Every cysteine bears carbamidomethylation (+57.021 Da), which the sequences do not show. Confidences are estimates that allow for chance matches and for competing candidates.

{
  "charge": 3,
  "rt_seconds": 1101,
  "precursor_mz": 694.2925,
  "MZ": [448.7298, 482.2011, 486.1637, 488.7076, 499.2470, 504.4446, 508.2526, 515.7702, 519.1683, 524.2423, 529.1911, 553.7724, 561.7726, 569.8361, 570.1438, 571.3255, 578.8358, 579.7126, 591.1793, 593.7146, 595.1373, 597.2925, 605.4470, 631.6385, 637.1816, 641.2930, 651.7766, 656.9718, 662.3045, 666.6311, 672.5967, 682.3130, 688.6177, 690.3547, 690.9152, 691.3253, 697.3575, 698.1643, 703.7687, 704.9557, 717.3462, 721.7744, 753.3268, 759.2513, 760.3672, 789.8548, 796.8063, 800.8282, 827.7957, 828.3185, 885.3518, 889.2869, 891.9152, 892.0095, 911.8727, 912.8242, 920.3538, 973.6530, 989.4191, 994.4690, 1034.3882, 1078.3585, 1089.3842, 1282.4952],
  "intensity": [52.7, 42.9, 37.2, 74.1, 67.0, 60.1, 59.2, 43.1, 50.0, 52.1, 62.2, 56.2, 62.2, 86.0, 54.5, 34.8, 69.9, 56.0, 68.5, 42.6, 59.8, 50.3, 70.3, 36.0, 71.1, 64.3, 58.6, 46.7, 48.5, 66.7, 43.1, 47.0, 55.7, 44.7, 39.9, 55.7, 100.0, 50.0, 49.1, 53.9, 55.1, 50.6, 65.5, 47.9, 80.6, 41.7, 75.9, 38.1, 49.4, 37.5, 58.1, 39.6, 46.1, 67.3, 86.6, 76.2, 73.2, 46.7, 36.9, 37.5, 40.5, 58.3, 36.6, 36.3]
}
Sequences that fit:
1) IKADPDGPEAQAEACS(+79.97)GER (90%)
Chemical formula: C80H130N25O36PS; Theoretical neutral mass: 2079.8569 Da; Error: -0.6 ppm; Share of listed intensity explained: 15%; Bonds covered: 7 of 18; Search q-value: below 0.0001; Protein's organism: Homo sapiens; Observed mass: 2079.856 Da
Assignments: 561.7726 [b11 2+], 579.7126 [y10 2+], 597.2925 [b12 2+], 688.6177 [p-NH3 3+], 697.3575 [b7], 759.2513 [y6], 920.3538 [y17 2+], 989.4191 [y9-H3PO4], 994.4690 [b10]

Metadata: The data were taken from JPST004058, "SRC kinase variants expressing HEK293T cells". The sample comes from Homo sapiens. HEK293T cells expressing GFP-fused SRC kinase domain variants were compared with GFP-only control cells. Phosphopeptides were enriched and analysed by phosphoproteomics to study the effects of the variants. The sample: strain: HEK293T; material: cell lysate; extract: TiO2 phosphopeptide enrichment. The digestion used trypsin.